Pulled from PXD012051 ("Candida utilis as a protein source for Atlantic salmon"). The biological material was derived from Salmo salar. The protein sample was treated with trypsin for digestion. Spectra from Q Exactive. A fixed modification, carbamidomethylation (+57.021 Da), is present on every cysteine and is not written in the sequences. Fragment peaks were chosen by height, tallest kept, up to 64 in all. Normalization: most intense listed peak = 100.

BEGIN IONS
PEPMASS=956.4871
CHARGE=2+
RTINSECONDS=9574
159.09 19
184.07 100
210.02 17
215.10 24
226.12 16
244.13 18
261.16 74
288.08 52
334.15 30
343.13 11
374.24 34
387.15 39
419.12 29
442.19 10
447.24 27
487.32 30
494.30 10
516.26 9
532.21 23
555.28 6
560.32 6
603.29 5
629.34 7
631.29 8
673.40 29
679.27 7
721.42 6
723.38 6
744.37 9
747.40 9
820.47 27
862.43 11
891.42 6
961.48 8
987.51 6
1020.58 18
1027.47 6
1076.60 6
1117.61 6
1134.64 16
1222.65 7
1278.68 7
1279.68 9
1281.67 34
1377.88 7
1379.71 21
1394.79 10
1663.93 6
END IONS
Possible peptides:
#1 VDGDMLFNSIFWLINK (0.99)
Mass error: -0.2 ppm | Intensity explained: 53% | Backbone bonds with an ion: 11 of 15 | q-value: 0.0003 | Protein match: Complement C5 isoform X1 (c5, A0A1S3PRG9) | Position in protein: 1111-1126 | Observed mass: 1910.960 Da | Stretches of unproven order: V1-D2, G3-D4, S9-I10, N15-K16
Annotation: [(159.09, "Imm-W"), (215.10, "b2"), (244.13, "a3"), (261.16, "y2"), (288.08, "int DGD"), (374.24, "y3"), (387.15, "b4"), (419.12, "int DGDM"), (447.24, "int IFW"), (487.32, "y4"), (560.32, "int IFWL"), (631.29, "b6"), (673.40, "y5"), (820.47, "y6"), (1020.58, "y8"), (1117.61, "y9-17"), (1134.64, "y9"), (1394.79, "y11")]